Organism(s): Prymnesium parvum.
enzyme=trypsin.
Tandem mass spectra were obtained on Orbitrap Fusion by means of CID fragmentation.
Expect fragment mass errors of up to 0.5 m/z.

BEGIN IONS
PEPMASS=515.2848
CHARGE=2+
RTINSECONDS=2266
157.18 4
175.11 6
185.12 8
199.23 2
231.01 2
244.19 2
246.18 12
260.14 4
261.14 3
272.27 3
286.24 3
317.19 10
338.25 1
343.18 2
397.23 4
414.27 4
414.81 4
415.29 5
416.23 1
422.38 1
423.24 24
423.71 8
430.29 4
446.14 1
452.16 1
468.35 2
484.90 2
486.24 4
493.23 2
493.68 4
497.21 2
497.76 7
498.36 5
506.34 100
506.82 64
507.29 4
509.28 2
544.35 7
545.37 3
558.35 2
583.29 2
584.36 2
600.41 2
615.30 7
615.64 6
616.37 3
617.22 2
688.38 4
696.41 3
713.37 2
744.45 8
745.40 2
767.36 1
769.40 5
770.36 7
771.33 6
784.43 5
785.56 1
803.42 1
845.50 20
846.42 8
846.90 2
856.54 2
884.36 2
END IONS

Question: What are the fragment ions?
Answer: {"506.34": "p-H2O²⁺", "423.24": "y8²⁺", "845.50": "y8", "246.18": "y2", "317.19": "y3", "846.42": "y8 M+1", "185.12": "b2", "744.45": "y7", "615.30": "y6", "544.35": "y5", "175.11": "y1", "415.29": "b4", "784.43": "b8", "486.24": "b5", "397.23": "b4-H2O", "430.29": "y4", "696.41": "b7-NH3", "286.24": "b3", "545.37": "y5 M+1", "745.40": "y7 M+1", "713.37": "b7", "416.23": "b4 M+1", "785.56": "b8 M+1"}

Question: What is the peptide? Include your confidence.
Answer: LATEANLAAR 0.99

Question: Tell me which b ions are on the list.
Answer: b2, b3, b4, b5, b7 and b8.

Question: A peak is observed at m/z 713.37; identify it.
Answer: m/z 713.37 is identified as b7, representing the first 7 residues (LATEANL), charge 1+.

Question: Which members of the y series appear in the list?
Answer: y1, y2, y3, y4, y5, y6, y7 and y8.

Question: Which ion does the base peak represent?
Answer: m/z 506.34 is assigned as p-H2O²⁺, that is, the whole peptide after loss of water.